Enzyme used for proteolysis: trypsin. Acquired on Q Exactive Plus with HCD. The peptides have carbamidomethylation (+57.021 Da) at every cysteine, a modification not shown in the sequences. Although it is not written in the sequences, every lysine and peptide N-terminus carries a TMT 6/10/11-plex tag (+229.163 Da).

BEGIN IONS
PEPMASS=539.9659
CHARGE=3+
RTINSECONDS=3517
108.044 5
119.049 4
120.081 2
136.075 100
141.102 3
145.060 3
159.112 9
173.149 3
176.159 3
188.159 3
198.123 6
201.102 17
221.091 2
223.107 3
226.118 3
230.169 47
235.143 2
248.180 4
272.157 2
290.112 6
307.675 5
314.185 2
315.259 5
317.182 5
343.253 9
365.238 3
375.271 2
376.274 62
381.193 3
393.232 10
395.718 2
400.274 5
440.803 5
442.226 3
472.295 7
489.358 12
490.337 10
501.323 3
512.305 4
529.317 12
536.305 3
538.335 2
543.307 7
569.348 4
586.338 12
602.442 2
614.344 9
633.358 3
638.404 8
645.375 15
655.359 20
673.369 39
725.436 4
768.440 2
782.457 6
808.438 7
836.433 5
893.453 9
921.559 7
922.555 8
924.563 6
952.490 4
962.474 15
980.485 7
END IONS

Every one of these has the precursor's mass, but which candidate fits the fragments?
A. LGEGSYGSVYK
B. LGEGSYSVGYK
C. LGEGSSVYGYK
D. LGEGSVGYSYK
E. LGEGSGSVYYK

The answer is A. Matched b and y ions per candidate: 12 for A, 8 for B, 6 for C, 6 for D and 6 for E.

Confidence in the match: secure
Matched peaks: 376.274: y1, 638.404: y3, 725.436: y4, 782.457: y5, 343.253: b1, 400.274: b2, 529.317: b3, 586.338: b4, 673.369: b5, 836.433: b6, 893.453: b7, 980.485: b8, 655.359: b5-H2O, 962.474: b8-H2O, 315.259: a1, 501.323: a3, 645.375: a5, 808.438: a6, 952.490: a8, 145.060: internal GS, 221.091: internal YG, 136.075: immonium Y, 230.169: cleaved tag